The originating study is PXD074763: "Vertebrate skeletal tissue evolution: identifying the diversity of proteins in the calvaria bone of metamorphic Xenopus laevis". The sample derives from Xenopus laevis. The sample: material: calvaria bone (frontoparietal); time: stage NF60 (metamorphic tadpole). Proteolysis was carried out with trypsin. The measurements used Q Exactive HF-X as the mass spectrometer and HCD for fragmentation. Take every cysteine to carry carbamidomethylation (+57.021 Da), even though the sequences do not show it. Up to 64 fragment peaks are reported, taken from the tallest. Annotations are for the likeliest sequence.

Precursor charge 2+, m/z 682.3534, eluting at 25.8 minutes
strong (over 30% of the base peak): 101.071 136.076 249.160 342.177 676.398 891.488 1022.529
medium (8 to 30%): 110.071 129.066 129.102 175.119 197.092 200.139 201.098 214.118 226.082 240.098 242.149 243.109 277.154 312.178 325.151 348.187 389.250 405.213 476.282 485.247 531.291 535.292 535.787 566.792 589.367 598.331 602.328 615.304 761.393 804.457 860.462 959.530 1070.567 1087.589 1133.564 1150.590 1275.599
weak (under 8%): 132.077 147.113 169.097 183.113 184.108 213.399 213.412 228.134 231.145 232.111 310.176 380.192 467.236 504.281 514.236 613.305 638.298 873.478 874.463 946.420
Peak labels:
y1	175.119
y3	389.250
y4	476.282
y5	589.367
y6	676.398
y7	804.457
y8	891.488
y9	1022.529
y10	1150.590
b2	214.118
b3	342.177
y8-H2O	873.478
y8-NH3	874.463
y10-NH3	1133.564
y10-H2O++	566.792
b2-NH3	197.092
b3-NH3	325.151
int NQ	243.109
immonium Q	101.071
Proposed peptides:
  VNQMSQSLSTIR	0.99
Chemical formula: C55H98N18O20S | Theoretical neutral mass: 1362.6925 Da | Share of listed intensity explained: 46% | Neutral mass: 1362.692 Da | Order not fixed by the main ion series: V1-N2, T10-I11